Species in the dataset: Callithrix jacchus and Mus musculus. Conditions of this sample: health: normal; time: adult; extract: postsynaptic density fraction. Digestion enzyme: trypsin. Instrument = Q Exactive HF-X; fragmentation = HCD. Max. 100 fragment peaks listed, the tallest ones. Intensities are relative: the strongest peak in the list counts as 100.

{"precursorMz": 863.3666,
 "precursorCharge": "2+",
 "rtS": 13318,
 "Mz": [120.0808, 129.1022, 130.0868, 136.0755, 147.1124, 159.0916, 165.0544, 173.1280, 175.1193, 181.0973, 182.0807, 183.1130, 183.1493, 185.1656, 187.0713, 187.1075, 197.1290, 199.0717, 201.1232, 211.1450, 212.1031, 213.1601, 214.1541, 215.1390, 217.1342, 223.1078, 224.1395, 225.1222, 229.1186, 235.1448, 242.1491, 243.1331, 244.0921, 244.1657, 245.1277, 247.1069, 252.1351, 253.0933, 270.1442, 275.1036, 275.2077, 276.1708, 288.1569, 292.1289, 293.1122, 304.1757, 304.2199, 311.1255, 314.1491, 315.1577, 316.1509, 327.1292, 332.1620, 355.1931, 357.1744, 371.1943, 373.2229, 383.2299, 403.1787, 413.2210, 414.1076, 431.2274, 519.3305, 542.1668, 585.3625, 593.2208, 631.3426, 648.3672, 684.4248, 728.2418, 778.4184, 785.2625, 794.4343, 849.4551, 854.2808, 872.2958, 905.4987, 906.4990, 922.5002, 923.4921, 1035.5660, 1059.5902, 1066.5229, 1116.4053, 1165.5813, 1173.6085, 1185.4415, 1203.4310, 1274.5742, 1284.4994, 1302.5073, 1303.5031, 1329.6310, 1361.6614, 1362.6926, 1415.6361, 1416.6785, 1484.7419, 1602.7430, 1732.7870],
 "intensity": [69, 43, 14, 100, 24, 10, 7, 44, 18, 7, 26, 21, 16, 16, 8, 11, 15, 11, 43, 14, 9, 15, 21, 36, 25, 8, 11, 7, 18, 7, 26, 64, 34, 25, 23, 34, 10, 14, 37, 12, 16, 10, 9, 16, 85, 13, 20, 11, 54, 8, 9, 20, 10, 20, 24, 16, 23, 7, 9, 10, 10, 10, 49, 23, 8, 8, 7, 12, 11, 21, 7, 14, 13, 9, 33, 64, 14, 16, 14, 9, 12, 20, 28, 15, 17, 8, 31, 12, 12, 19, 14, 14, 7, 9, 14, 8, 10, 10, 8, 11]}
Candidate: DHC[Carboxymethyl]QWGSPFSVIEY, 99%
Modified residues: carboxymethylation on C3; Molecular formula: C78H104N18O25S; Precursor error: +2.6 ppm; Intensity explained: 34%; Bond coverage: 11 of 13; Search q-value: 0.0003; Specificity: one end was not made by the enzyme
Explained peaks:
mz,ion
120.0808,immonium F
136.0755,immonium Y
159.0916,immonium W
182.0807,y1
253.0933,b2
293.1122,y2-H2O
311.1255,y2
314.1491,int SPF-H2O
332.1620,int SPF
414.1076,b3
431.2274,int PFSV
542.1668,b4
593.2208,b10-H2O^2
728.2418,b5
785.2625,b6
854.2808,b7-H2O
872.2958,b7
1116.4053,b9
1185.4415,b10-H2O
1203.4310,b10
1284.4994,b11-H2O
1302.5073,b11
1303.5031,b11 iso1